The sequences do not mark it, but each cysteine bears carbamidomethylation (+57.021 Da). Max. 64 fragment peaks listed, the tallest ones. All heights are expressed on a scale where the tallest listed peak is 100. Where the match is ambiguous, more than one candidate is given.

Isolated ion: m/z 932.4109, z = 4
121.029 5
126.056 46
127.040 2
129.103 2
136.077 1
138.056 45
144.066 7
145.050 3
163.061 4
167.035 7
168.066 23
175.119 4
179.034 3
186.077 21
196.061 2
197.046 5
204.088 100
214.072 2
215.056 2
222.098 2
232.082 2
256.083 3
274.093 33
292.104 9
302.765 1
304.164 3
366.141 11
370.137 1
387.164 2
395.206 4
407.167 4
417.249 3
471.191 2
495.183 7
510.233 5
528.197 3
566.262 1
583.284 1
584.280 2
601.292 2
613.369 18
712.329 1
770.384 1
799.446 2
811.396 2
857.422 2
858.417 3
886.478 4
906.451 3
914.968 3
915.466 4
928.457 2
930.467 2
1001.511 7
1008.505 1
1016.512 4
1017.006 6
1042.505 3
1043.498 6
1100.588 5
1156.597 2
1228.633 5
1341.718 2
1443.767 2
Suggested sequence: SGGNATLQVDSWPVIER plus an N-glycan near 1898 Da; its composition is open [0.90]
Neutral mass: 3725.614 Da
Labelled peaks:
| m/z | ion |
|---|---|
| 138.056 | ox HexNAc fragment |
| 144.066 | ox HexNAc fragment |
| 168.066 | ox HexNAc-2H2O |
| 175.119 | y1 |
| 186.077 | ox HexNAc-H2O |
| 204.088 | ox HexNAc |
| 274.093 | ox NeuAc-H2O |
| 292.104 | ox NeuAc |
| 304.164 | y2 |
| 366.141 | ox HexHexNAc |
| 370.137 | b5-NH3 |
| 387.164 | b5 |
| 417.249 | y3 |
| 471.191 | b6-NH3 |
| 528.197 | ox Hex2HexNAc |
| 583.284 | b7-H2O |
| 601.292 | b7 |
| 613.369 | y5 |
| 712.329 | b8-NH3 |
| 799.446 | y6 |
| 811.396 | b9-NH3 |
| 886.478 | y7 |
| 914.968 | Y0++ |
| 915.466 | Y0++ M+1 |
| 1001.511 | y8 |
| 1016.512 | Y1++ |
| 1017.006 | Y1++ M+1 |
| 1100.588 | y9 |
| 1228.633 | y10 |
| 1341.718 | y11 |

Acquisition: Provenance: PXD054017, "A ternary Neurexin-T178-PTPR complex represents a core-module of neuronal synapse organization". Organisms in this study: Mus musculus and Rattus norvegicus. The proteins underwent trypsin digestion. Precursor fragmentation: HCD.